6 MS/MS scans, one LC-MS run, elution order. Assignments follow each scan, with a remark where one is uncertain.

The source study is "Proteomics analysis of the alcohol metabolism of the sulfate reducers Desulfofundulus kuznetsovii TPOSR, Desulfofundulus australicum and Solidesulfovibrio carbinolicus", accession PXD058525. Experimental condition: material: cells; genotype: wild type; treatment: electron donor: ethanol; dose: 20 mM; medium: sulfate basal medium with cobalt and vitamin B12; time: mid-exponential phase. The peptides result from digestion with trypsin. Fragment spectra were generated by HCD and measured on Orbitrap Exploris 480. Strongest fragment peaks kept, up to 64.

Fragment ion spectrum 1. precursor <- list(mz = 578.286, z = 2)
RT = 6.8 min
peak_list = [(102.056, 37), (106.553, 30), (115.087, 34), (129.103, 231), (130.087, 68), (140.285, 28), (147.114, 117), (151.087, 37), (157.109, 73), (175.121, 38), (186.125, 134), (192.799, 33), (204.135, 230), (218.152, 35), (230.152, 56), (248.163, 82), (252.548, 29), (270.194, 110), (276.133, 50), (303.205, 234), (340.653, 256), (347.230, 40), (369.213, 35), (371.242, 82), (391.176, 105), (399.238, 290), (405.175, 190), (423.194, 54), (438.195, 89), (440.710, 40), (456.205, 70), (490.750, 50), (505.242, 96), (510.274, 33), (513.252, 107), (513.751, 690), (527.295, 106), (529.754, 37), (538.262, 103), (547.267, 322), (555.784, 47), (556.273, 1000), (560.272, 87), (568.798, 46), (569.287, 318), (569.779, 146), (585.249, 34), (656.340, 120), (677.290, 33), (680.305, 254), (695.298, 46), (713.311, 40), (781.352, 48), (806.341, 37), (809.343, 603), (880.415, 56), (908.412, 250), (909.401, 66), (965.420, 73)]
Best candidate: unknown

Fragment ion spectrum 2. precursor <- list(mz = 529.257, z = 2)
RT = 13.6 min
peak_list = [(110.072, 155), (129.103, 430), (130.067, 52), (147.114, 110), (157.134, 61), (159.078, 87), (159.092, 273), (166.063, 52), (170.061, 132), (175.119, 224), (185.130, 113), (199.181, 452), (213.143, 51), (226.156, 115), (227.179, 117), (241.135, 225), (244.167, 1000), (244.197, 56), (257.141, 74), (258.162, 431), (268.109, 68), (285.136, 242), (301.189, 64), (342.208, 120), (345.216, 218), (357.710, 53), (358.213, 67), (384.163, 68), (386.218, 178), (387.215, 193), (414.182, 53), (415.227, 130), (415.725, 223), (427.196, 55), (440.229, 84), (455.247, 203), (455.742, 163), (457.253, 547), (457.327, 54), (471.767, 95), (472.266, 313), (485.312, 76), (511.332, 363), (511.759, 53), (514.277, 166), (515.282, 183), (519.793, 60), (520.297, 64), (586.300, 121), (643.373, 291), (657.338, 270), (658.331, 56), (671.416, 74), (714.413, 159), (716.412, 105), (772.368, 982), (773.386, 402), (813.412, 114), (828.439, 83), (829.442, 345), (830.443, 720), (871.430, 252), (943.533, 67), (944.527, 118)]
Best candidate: WVDAEPGQR
Confidence in the match: 90%
PTMs: none
Bonds covered: 6 of 8
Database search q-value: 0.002
Residues the ladder does not order: P6-Q8
Labelled peaks: 159.092 [W immonium]; 175.119 [y1]; 258.162 [a2]; 285.136 [y5-NH3(2+)]; 440.229 [y4-NH3]; 457.253 [y4]; 586.300 [y5]; 657.338 [y6]; 772.368 [y7]; 871.430 [y8]

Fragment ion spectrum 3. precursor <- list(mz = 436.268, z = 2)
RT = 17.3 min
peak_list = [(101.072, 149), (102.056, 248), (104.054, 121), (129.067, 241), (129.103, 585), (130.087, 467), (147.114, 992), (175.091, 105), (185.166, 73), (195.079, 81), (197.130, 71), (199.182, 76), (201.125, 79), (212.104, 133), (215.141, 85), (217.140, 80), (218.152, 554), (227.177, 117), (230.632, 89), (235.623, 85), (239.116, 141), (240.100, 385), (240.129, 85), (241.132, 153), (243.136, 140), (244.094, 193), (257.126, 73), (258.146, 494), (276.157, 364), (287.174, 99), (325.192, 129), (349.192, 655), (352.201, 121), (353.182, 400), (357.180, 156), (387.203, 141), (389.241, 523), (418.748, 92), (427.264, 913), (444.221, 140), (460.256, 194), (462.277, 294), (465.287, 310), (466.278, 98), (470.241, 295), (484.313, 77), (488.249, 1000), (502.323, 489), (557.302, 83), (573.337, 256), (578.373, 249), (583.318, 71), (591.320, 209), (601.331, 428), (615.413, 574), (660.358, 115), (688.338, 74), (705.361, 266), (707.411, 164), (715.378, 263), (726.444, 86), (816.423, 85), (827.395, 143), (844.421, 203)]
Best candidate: QQLLLEK
Confidence in the match: 90%
PTMs: none
Bonds covered: 5 of 6
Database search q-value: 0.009
Residues the ladder does not order: none
Labelled peaks: 101.072 [a1]; 102.056 [E immonium]; 129.103 [y1-H2O]; 130.087 [y1-NH3]; 147.114 [y1]; 199.182 [int LL-CO]; 215.141 [int LE-CO]; 227.177 [int LL]; 239.116 [b2-H2O]; 240.100 [b2-NH3]; 243.136 [int LE]; 257.126 [b2]; 258.146 [y2-H2O]; 276.157 [y2]; 352.201 [b3-H2O]; 353.182 [b3-NH3]; 389.241 [y3]; 427.264 [prec-H2O(2+)]; 465.287 [b4-H2O]; 484.313 [y4-H2O]; 502.323 [y4]; 578.373 [b5-H2O]; 615.413 [y5]; 707.411 [b6-H2O]; 726.444 [y6-NH3]
Likely interfering peptide: TRETLNEIMAK/3 at m/z 435.90, with 218.152 [y2]; 349.192 [y3]; 387.203 [b3]; 462.277 [y4]; 488.249 [b4]; 591.320 [y5]; 601.331 [b5]; 705.361 [y6]; 715.378 [b6]; 844.421 [b7]

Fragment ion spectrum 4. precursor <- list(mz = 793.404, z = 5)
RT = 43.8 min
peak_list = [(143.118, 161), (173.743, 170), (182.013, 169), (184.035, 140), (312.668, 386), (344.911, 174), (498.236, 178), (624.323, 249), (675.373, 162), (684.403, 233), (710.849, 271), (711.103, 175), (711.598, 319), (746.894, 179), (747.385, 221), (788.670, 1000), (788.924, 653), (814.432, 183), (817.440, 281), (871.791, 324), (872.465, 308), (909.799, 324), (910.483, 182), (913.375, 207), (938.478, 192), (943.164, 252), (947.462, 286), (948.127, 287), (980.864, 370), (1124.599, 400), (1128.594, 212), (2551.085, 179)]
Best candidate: unidentified

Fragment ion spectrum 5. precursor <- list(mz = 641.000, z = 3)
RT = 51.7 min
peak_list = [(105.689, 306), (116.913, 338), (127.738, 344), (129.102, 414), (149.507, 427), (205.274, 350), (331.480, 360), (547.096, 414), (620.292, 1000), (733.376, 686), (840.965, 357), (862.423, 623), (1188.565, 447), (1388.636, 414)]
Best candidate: NGFNMGLVLLEIGDDVSK
Confidence in the match: 60%
Alternatives: none of these (40%)
Labelled peaks: 129.102 [y1-H2O]; 620.292 [y6]; 733.376 [y7]; 862.423 [y8]

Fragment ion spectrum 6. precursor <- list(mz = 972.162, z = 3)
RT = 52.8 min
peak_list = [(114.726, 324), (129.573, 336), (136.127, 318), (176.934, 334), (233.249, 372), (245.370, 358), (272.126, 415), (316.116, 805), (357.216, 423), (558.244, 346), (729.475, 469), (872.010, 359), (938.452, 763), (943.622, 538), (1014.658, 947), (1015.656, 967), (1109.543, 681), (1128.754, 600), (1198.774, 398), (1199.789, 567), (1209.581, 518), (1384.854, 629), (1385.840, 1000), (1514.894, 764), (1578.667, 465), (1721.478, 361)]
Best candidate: none found